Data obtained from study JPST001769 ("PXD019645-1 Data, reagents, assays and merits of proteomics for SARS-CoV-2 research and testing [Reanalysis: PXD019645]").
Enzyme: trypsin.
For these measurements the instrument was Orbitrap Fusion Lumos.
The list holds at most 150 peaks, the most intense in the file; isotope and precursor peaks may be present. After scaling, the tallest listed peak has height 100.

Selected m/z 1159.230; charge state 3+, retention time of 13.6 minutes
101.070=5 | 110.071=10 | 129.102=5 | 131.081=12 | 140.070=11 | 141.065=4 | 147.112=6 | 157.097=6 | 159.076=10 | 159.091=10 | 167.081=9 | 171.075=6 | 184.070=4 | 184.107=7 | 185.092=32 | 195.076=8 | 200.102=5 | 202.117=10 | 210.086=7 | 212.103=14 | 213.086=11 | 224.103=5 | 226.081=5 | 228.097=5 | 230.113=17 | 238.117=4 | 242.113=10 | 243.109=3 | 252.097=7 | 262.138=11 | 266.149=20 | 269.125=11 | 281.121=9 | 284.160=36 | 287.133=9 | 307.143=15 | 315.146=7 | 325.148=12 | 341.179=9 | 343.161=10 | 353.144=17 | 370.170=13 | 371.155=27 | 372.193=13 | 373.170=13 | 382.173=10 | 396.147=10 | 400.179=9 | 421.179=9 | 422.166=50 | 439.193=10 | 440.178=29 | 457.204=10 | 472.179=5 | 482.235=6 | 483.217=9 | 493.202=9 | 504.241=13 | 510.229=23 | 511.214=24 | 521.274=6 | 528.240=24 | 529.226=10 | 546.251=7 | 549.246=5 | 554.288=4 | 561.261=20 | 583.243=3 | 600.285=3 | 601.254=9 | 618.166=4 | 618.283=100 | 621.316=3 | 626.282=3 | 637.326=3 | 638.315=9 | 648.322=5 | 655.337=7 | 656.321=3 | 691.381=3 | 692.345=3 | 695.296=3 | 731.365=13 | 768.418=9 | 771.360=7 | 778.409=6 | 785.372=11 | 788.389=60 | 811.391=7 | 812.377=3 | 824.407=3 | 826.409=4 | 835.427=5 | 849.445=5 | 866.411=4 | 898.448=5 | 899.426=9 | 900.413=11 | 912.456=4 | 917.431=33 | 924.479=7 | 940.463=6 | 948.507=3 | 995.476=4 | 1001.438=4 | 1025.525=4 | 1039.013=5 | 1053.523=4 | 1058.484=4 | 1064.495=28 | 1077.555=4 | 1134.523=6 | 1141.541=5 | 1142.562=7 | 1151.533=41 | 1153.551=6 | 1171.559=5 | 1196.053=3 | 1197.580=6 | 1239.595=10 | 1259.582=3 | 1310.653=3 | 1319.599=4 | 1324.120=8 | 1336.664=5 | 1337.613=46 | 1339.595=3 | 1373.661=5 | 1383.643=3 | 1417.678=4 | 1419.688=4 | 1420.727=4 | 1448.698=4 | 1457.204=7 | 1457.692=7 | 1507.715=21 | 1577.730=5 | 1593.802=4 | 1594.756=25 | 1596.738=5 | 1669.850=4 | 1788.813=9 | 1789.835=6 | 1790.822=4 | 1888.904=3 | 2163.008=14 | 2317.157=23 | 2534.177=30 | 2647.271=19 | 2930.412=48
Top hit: QTGTSAPSVIGSNLSTSVGHSGIWSFEGIGGNQDK - 99%
Mods: none
Monoisotopic mass: 3474.6652 Da
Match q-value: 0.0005
Neutral mass: 3474.668 Da
Peaks accounted for: y1 at 147.112, y2 at 262.138, y4 at 504.241, y5 at 561.261, y6 at 618.283, y7 at 731.365, y8 at 788.389, y9 at 917.431, y10 at 1064.495, y11 at 1151.533, y12 at 1337.613, y14 at 1507.715, y15 at 1594.756, y16^2 at 866.411, y17 at 1788.813, y21 at 2163.008, y25 at 2534.177, y26 at 2647.271, y27^2 at 1373.661, y29 at 2930.412, b2 at 230.113, b3 at 287.133, b6 at 546.251, y1-18 at 129.102, y3-18 at 372.193, y3-17 at 373.170, y6-17 at 601.254, y8-17 at 771.360, y9-18 at 899.426, y9-17 at 900.413, y12-18 at 1319.599, y15-17 at 1577.730, y29-17^2 at 1457.204, b2-18 at 212.103, b2-17 at 213.086, b3-18 at 269.125, b4-18 at 370.170, b4-17 at 371.155, b5-18 at 457.204, b6-18 at 528.240, b6-17 at 529.226, b7-17 at 626.282, b9-18 at 811.391, b9-17 at 812.377, b10-18 at 924.479, b18-18 at 1669.850, b25-18^2 at 1197.580, a1 at 101.070, a2 at 202.117, p-17^3 at 1153.551, internal TG-28 at 131.081, internal TG-18 at 141.065, internal VG at 157.097, internal TG at 159.076, internal PS-18 at 167.081, internal PS at 185.092, internal NQ at 243.109, internal PSV-18 at 266.149, internal PSV at 284.160, internal SAPS at 343.161, Imm-H at 110.071, Imm-W at 159.091